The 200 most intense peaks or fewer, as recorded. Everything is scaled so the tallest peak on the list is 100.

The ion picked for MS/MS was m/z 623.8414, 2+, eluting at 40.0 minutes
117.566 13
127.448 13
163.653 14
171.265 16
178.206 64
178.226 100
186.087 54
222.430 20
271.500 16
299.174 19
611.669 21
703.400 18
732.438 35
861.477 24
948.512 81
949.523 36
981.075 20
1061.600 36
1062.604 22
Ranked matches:
1. GQISETLK[GG]TR (prob. 90%)
Chemical formula: C51H91N17O19
Theoretical neutral mass: 1245.6677 Da
Precursor error: +0.4 ppm
Intensity explained: 49%
Cleavages seen: 4 of 9
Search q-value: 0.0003
Residues whose order the peaks leave open: G1-Q2, T6-R10
Peak annotations:
186.087	b2
299.174	b3
732.438	y5
861.477	y6
948.512	y7
949.523	y7 iso1
1061.600	y8
1062.604	y8 iso1

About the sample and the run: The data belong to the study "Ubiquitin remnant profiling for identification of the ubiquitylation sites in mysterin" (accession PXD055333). Species: Homo sapiens. Digestion: trypsin. MS/MS on Orbitrap Fusion Lumos, fragmentation by HCD.